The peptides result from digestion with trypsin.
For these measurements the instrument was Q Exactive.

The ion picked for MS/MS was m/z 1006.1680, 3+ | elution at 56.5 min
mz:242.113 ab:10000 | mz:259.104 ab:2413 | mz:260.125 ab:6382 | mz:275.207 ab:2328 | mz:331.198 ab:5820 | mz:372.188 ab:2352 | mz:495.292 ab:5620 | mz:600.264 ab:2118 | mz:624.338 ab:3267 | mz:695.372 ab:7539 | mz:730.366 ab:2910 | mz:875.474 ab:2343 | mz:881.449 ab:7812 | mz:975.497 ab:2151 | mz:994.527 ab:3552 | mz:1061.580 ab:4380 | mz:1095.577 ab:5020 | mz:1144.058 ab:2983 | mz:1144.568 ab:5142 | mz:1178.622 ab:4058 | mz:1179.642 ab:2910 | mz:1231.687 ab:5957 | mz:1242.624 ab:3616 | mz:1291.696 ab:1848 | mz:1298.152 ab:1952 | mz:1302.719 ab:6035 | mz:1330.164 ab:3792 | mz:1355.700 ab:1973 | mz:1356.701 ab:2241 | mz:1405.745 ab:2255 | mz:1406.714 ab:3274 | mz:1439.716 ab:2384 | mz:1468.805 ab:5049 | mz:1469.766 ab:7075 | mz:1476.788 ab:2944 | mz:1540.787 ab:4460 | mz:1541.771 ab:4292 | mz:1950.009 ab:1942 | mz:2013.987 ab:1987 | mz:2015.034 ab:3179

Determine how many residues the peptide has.
The peptide has 29 residues.

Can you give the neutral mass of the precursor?
Applying (m/z − 1.00728) × 3 yields 3015.482 Da.

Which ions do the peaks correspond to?
275.21: y2 +KK, 495.29: y4 +GY, 624.34: y5 +E, 695.37: y6 +A, 881.45: y7 +W, 994.53: y8 +L, 1095.58: y9 +T, 1242.62: y10 +M(ox), 1355.70: y11 +L, 1469.77: y12 +N, 1540.79: y13 +A, 2013.99: y18, 1144.06: y21++ +SSV, 260.13: b3 +TTG, 730.37: b8, 1178.62: y10-CH4SO, 1291.70: y11-CH4SO, 1405.75: y12-CH4SO, 1476.79: y13-CH4SO, 242.11: b3-H2O, 600.26: b7-NH3, 259.10: int SGN, 372.19: int SGNL, 1144.57: y21++ isotope, 1356.70: y11 isotope

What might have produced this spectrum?
TTGVSGNLSSVGSDTLANLM(ox)TLWAEGYKK
Confidence: 0.99

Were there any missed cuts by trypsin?
Number missed: 1, directly after K28.